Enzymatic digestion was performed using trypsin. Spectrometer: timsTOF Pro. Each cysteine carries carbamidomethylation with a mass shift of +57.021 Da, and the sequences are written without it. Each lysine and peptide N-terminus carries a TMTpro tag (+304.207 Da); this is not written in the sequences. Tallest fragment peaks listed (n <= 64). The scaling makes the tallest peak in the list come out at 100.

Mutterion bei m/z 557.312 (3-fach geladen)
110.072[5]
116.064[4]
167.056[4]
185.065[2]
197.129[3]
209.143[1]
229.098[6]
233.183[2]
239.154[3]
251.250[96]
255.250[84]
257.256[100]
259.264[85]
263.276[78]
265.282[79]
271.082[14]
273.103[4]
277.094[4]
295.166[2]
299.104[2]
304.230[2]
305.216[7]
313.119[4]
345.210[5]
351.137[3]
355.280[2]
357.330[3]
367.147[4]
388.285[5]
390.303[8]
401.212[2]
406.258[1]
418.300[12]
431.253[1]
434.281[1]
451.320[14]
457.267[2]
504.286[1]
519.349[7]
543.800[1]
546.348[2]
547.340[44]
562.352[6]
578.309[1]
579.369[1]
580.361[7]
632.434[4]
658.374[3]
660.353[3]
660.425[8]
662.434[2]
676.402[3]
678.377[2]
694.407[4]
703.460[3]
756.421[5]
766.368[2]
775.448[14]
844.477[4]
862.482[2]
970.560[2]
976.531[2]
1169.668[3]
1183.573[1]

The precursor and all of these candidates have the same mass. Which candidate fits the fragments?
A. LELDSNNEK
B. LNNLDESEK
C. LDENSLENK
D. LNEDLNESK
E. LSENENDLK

Choice A, LELDSNNEK.

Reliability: near certain, 99%
Assignments:
| m/z | ion |
|---|---|
| 305.22 | tag ion |
| 390.30 | a1 |
| 418.30 | b1 |
| 451.32 | y1 |
| 519.35 | a2 |
| 547.34 | b2 |
| 562.35 | y2-H2O |
| 580.36 | y2 |
| 632.43 | a3 |
| 660.43 | b3 |
| 676.40 | y3-H2O |
| 694.41 | y3 |
| 775.45 | b4 |
| 844.48 | b5-H2O |
| 862.48 | b5 |
| 976.53 | b6 |